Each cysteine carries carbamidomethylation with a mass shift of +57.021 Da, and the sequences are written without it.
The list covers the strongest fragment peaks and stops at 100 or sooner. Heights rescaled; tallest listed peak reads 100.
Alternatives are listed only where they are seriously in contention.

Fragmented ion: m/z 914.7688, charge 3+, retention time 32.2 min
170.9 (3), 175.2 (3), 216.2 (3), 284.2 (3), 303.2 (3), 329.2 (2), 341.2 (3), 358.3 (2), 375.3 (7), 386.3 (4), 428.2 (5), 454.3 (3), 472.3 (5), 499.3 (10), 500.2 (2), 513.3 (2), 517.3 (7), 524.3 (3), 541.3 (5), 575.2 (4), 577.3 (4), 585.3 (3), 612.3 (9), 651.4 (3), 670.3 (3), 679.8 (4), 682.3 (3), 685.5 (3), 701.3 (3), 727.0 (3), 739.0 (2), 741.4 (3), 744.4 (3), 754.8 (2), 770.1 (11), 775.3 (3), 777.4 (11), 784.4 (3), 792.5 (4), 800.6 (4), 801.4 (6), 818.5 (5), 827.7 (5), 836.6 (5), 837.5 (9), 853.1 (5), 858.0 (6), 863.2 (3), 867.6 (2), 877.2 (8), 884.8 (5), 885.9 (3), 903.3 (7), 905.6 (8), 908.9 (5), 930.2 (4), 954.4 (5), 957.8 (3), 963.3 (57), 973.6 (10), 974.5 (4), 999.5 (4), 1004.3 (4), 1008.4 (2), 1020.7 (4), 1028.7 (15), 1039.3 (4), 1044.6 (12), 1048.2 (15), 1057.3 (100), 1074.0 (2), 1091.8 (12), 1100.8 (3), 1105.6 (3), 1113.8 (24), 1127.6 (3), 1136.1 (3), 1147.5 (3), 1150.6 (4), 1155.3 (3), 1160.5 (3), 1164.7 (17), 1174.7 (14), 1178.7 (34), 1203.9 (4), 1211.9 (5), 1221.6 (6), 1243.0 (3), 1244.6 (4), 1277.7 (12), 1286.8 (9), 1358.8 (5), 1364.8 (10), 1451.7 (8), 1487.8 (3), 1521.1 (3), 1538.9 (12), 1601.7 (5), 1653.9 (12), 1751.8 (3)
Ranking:
  LGMNTIGMGDVDSSSVSKGESLSDTVR: firm
PTMs: none
Molecular formula: C110H188N32O45S2
Precursor error: -0.1 ppm
Matched intensity: 59%
Bond coverage: 17 of 26
Ions assigned:
y1	175.2
y3	375.3
y5	577.3
y7	777.4
y10	1091.8
y11	1178.7
y12	1277.7
y13	1364.8
y14	1451.7
y15	1538.9
y15++	770.1
y16	1653.9
y17++	877.2
y19++	963.3
y20++	1028.7
y21++	1057.3
y22++	1113.8
y25++	1286.8
b5	517.3
b8	818.5
y4-H2O	472.3
y21-H2O++	1048.2
b3-H2O	284.2
b5-H2O	499.3
b6-H2O	612.3
b7-NH3	670.3
b8-NH3	801.4
b10-NH3	973.6
b5-H2O isotope	500.2

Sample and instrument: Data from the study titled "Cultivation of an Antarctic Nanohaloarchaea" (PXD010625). Sample conditions: run type: fraction series; organism: Candidatus Nanohaloarchaeum antarcticus with Halorubrum lacusprofundi (enrichment co-culture); material: cells (whole cell protein extract); extract: SDS-PAGE gel slice, in-gel trypsin digest; fraction: gel slice below 52 kDa. enzyme=trypsin. Recorded on Orbitrap Fusion Lumos. Fragment masses are of low resolution, good to about 0.5 m/z.